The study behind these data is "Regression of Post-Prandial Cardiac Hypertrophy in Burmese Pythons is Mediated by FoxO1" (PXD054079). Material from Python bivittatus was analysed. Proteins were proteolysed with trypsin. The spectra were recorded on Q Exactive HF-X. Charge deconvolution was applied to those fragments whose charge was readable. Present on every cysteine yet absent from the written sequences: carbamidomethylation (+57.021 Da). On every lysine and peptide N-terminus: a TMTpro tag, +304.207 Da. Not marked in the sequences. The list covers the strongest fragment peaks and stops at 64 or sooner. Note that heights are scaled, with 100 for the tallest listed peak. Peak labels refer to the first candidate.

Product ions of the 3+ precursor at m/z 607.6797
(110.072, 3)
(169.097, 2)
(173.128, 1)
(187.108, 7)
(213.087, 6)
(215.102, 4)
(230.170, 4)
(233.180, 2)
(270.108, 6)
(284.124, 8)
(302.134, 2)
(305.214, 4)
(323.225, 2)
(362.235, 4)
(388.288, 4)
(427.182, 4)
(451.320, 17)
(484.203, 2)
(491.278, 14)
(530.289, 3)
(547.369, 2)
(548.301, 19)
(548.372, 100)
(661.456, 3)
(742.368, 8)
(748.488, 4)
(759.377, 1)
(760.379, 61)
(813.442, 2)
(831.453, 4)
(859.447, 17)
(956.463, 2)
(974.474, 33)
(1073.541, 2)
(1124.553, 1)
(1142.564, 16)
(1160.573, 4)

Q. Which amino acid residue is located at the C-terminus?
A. Lysine [K].

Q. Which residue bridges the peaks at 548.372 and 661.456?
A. The spacing comes out at 113.084. That corresponds to leucine or isoleucine (L/I), residue mass 113.084.

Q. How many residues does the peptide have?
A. It has 12 residues.

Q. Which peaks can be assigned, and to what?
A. {"451.320": "y1", "548.372": "y2", "661.456": "y3", "748.488": "y4", "362.235": "b1", "491.278": "b2", "548.301": "b3", "760.379": "b5", "859.447": "b6", "974.474": "b7", "1073.541": "b8", "1160.573": "b9", "530.289": "b3-H2O", "742.368": "b5-H2O", "956.463": "b7-H2O", "1142.564": "b9-H2O", "831.453": "a6", "169.097": "VS-H2O internal", "187.108": "VS internal", "213.087": "PD internal", "215.102": "DV internal", "270.108": "GPD internal", "284.124": "EGP internal", "302.134": "DVS internal", "427.182": "PDVD internal", "305.214": "whole tag"}

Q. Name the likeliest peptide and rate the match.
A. GEGPDVDVSLPK, probability 99%